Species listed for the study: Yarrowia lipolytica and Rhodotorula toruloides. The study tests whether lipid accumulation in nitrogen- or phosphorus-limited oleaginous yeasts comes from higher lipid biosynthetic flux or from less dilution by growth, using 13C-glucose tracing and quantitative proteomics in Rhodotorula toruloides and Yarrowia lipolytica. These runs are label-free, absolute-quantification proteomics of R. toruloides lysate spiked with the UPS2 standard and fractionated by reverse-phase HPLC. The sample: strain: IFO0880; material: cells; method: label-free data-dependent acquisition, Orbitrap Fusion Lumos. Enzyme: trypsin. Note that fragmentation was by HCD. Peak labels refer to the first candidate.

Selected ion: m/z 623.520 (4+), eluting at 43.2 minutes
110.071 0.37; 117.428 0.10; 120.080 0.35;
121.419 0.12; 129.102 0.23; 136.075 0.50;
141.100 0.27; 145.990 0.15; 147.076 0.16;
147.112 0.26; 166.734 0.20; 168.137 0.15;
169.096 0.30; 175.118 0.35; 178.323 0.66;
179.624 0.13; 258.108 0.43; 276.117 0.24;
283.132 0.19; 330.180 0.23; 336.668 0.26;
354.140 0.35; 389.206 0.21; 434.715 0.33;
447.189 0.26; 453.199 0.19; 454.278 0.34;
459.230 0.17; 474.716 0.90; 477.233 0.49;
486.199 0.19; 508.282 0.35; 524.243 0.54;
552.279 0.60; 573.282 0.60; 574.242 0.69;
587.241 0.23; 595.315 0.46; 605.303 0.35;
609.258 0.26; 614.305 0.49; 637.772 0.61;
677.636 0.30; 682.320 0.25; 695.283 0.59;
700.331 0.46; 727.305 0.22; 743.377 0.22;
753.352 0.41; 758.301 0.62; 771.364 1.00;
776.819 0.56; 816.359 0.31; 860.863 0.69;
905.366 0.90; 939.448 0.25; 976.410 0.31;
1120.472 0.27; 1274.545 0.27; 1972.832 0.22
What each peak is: y1 at 147.112, y6 at 758.301, y7 at 905.366, y8 at 976.410, y10 at 1120.472, y11(2+) at 609.258, y12(2+) at 637.772, y13(2+) at 695.283, y14(2+) at 776.819, y16(2+) at 860.863, y16(3+) at 574.242, b5 at 486.199, b6 at 587.241, b7 at 700.331, b8 at 771.364, b9(2+) at 434.715, b10 at 939.448, b13 at 1274.545, y1-H2O at 129.102, b7-H2O at 682.320, b8-H2O at 753.352, a2 at 147.076, a8 at 743.377, AP internal at 169.096, PAYD internal at 447.189, immonium H at 110.071, immonium F at 120.080, immonium Y at 136.075
What it could be:
* SSSHSTLAPAYDGPGSAFDDDEHK | 0.99
Theoretical neutral mass: 2490.0571 Da
Share of listed intensity explained: 52%
Backbone bonds with an ion: 14 of 23
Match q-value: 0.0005
Measured neutral mass: 2490.051 Da
Stretches of unproven order: S1-S5, G15-S16, D19-H23